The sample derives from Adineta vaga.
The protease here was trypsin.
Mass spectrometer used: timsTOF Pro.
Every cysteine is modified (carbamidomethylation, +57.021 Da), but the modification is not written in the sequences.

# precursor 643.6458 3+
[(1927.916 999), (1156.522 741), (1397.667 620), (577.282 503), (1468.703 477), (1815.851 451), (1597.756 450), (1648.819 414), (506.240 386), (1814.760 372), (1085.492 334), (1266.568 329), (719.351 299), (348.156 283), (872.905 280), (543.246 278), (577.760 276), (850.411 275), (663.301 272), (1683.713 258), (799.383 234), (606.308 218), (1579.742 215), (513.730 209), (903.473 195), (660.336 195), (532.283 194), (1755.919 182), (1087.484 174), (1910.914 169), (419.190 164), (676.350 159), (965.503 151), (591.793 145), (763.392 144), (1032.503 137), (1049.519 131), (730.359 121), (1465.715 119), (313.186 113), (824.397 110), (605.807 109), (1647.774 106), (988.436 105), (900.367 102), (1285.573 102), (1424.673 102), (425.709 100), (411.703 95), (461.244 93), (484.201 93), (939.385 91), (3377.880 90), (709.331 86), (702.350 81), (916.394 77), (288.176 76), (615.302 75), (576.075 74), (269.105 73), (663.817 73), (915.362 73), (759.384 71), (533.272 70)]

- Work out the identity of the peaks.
  988.436 (y8), 1085.492 (y9 +P), 543.246 (y9 2+), 1156.522 (y10 +A), 1397.667 (y12 +LQ), 1468.703 (y13 +A), 1597.756 (y14 +E), 799.383 (y14 2+), 872.905 (y15 2+ +F), 1815.851 (y16 +A), 461.244 (b4), 532.283 (b5 +A), 900.367 (y7-NH3), 1266.568 (y11-H2O), 1579.742 (y14-H2O), 313.186 (int. ALQ), 348.156 (int. AFE), 419.190 (int. AFEA)

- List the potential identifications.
  IAFEALQAPACHENMVK (very likely, 90%)

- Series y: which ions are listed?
  y8, y9, y10, y12, y13, y14, y15 and y16.

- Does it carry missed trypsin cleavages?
  No missed cleavages.

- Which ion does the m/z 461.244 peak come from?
  The ion at m/z 461.244 is b4, corresponding to the first 4 residues (IAFE), charge 1+.

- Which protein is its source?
  AP-2 complex subunit alpha (EDS130_LOCUS7649, A0A814L6E1, Adineta ricciae), residues 479 to 495; the same sequence is also encoded elsewhere (other genes: 8).